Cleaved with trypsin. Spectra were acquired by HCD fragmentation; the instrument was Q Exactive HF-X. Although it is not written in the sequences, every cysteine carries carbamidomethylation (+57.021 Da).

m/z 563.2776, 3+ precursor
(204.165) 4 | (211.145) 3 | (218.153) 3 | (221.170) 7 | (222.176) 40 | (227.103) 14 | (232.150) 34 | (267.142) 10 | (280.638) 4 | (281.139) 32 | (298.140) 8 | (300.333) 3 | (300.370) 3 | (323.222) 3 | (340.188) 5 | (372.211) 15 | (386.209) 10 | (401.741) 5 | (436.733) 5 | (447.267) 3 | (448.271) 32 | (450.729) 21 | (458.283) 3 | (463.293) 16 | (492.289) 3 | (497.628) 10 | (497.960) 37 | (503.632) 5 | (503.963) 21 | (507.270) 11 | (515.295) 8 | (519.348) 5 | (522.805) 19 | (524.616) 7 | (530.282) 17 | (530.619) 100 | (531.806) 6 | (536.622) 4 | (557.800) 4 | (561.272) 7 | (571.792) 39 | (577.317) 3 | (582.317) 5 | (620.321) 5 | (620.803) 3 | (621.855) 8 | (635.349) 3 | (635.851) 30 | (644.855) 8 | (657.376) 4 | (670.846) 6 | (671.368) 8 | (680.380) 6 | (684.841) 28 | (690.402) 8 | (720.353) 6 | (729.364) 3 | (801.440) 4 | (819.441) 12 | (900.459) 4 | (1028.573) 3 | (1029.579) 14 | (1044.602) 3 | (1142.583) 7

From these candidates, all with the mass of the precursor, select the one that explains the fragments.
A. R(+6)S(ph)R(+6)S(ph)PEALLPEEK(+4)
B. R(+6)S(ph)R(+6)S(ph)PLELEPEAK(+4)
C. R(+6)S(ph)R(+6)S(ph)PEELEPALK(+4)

B fits best.

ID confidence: 0.99
Fragment annotation: precursor-H3PO4^3+ = 530.619; y2 = 222.176; b9-H3PO4^2+ = 571.792; b2-H3PO4 = 232.150; b4-H3PO4^2+ = 281.139; y4 = 448.271; b11-H3PO4^2+ = 684.841; b7-H3PO4^2+ = 450.729; int EP = 227.103; y9 = 1029.579; y7 = 819.441; b8-H3PO4^2+ = 507.270; b6-H3PO4^2+ = 386.209; int PEA = 298.140; y9^2+ = 515.295; y6 = 690.402; b9-H3PO4 = 1142.583; b4-H3PO4 = 561.272; y11-H2O^2+ = 670.846; b12-H3PO4^2+ = 720.353; b10-H3PO4^2+ = 620.321; int PLELE = 582.317; int PLE = 340.188; y2-H2O = 204.165; b7-H3PO4 = 900.459; int PL = 211.145; y5 = 577.317